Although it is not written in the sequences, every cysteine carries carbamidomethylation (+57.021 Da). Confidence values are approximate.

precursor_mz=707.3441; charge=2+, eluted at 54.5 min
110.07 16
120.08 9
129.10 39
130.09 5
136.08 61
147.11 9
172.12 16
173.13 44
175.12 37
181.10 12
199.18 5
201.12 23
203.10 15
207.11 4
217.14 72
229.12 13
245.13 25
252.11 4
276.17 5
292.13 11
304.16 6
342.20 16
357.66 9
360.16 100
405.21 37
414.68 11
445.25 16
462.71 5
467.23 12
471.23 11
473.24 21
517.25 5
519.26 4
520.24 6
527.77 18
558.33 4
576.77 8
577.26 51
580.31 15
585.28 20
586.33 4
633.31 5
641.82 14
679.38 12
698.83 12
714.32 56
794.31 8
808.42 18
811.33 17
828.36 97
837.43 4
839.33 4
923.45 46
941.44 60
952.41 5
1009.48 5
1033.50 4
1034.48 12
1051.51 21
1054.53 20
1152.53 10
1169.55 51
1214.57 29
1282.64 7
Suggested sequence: MLDLLNHGDTER
Probability: 0.99
Mods: none; Monoisotopic mass: 1412.6718 Da; Precursor mass error: +1.3 ppm; Bond coverage: 11 of 11; Measured neutral mass: 1412.674 Da; Cleavage: one end was not made by the enzyme; Order not shown by the fragments: none
Fragment assignments: 360.16 = b3, 828.36 = y7, 217.14 = a2, 941.44 = y8, 714.32 = y6, 1169.55 = y10, 577.26 = y5, 405.21 = y3, 175.12 = y1, 245.13 = b2, 201.12 = internal LD-CO, 473.24 = b4, 1054.53 = y9, 585.28 = y10^2, 527.77 = y9^2, 811.33 = y7-NH3, 342.20 = internal LDL, 445.25 = a4, 110.07 = imm(H), 641.82 = y11^2, 229.12 = internal LD, 698.83 = precursor-NH3^2, 414.68 = y7^2, 471.23 = y8^2, 1152.53 = y10-NH3, 357.66 = y6^2, 576.77 = y10-NH3^2, 1282.64 = y11, 520.24 = y4, 304.16 = y2, 462.71 = y8-NH3^2, 1009.48 = b9, 633.31 = y11-NH3^2, 837.43 = b7, 558.33 = a5, 519.26 = y9-NH3^2, 586.33 = b5, 252.11 = internal NH

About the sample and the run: The digestion used trypsin. Instrument: Orbitrap Exploris 480, HCD.